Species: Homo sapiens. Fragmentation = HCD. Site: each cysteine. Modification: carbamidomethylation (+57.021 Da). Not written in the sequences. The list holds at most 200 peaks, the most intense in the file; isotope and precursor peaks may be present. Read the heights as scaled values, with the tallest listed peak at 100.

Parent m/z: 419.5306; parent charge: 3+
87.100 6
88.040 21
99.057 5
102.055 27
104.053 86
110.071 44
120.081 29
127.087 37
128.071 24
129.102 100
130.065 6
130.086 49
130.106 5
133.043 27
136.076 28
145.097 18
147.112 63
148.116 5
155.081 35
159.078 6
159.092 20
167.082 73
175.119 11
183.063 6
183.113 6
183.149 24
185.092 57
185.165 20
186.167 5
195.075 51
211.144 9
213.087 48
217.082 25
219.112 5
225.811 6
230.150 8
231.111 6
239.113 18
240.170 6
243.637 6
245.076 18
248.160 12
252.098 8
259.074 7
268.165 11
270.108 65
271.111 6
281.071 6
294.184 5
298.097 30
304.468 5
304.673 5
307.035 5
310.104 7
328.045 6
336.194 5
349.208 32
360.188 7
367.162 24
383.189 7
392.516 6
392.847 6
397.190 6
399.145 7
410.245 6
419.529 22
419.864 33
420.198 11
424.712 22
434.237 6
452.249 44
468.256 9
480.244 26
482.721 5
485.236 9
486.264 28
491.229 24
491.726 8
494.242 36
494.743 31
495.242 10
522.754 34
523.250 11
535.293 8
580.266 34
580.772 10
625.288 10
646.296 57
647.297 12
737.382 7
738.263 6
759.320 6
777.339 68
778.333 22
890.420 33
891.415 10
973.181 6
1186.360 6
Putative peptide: PDGPLMCHTTK, firm
Mods: only the fixed ones; Bond coverage: 10 of 10; Source protein: 116 kDa U5 small nuclear ribonucleoprotein component (EFTUD2, Q15029); Position in protein: 470-480; Taxon: Homo sapiens; Order not fixed by the main ion series: none
Annotated peaks: y1-H2O (129.102), immonium M (104.053), y6 (777.339), b3 (270.108), y1 (147.112), y5 (646.296), a2 (185.092), b2-H2O (195.075), y1-NH3 (130.086), b2 (213.087), a5 (452.249), immonium H (110.071), internal GP-CO (127.087), y8 2+ (494.242), internal GP (155.081), y9 2+ (522.754), y10 2+ (580.266), precursor 3+ M+1 (419.864), y7 (890.420), y3 (349.208), y8 2+ M+1 (494.743), internal CH (298.097), y4 (486.264), immonium C(cam) (133.043), b5 (480.244), internal PL-CO (183.149), b4 (367.162), precursor 3+ (419.529), immonium D (88.040), internal HT (239.113), y5 M+1 (647.297), y2 (248.160), internal GPL (268.165), precursor 3+ M+2 (420.198), y8 2+ M+2 (495.242), y10 2+ M+1 (580.772), y4-H2O (468.256), y8-H2O 2+ (485.236), internal PL (211.144), b3-H2O (252.098), y2-H2O (230.150), internal DGPL (383.189), internal CHT (399.145), y4 2+ (243.637), b3 M+1 (271.111), y6-H2O (759.320), y1 M+1 (148.116), y1-H2O M+1 (130.106)